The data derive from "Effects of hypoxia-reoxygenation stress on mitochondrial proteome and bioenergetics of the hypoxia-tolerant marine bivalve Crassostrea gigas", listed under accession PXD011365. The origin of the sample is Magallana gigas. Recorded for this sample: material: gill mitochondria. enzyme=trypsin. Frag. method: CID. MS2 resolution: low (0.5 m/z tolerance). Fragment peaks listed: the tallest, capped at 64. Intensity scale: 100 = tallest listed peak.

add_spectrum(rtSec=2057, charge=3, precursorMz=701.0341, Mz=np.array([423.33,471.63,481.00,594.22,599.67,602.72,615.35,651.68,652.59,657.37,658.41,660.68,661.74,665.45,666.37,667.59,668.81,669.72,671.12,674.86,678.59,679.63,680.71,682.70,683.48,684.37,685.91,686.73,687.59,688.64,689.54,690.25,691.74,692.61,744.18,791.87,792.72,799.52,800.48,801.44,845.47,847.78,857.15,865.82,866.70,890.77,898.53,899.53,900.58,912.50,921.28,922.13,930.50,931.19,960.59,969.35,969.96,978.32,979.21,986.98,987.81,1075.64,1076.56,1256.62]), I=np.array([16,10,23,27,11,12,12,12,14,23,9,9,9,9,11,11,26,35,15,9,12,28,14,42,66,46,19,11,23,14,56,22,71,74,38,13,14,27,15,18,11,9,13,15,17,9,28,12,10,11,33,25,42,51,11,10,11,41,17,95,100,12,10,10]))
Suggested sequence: KLEEDLAVQDDTNQKLNK, high
Mods: none | Molecular formula: C88H149N25O34 | Theoretical neutral mass: 2100.0699 Da | Explained intensity: 34% | Backbone bonds with an ion: 14 of 17 | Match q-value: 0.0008 | Neutral mass: 2100.080 Da
Peak labels:
423.33 → y7 2+
481.00 → y8 2+
602.72 → y10 2+
615.35 → b5
679.63 → b12 2+
687.59 → y12 2+
744.18 → y13 2+
799.52 → b7
801.44 → y14 2+
845.47 → y7
865.82 → y15 2+
898.53 → b8
899.53 → b8 isotope
921.28 → b16 2+
930.50 → y16 2+
960.59 → y8
978.32 → b17 2+
986.98 → y17 2+
1075.64 → y9
1076.56 → y9 isotope
1256.62 → b11